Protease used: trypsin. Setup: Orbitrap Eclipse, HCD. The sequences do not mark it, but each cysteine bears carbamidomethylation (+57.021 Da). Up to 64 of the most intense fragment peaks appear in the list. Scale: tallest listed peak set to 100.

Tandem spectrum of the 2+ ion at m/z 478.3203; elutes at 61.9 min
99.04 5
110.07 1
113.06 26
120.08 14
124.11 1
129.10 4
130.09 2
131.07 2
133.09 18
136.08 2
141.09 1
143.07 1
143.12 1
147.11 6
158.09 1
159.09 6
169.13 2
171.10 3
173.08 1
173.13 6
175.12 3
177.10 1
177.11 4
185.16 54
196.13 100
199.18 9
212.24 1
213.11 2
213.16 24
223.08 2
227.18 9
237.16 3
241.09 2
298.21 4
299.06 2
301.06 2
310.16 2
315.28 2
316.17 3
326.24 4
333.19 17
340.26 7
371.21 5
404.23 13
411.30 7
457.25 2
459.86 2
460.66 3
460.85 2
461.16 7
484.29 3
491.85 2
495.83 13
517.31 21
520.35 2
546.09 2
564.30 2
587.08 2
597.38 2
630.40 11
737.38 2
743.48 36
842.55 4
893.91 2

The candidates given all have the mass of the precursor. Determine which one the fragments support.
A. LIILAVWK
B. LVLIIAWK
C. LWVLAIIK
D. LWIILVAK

B. b and y ions matched to peaks: 5 for A, 9 for B, 2 for C and 2 for D.

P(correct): 0.99
Annotation:
m/z 129.10: y(1)-H2O
m/z 130.09: y(1)-NH3
m/z 147.11: y(1)
m/z 159.09: immonium W
m/z 185.16: a(2)
m/z 213.16: b(2)
m/z 298.21: internal-IIA
m/z 316.17: y(2)-NH3
m/z 326.24: b(3)
m/z 333.19: y(2)
m/z 340.26: internal-LII
m/z 371.21: internal-IAW
m/z 404.23: y(3)
m/z 411.30: internal-LIIA
m/z 484.29: internal-IIAW
m/z 517.31: y(4)
m/z 630.40: y(5)
m/z 743.48: y(6)
m/z 842.55: y(7)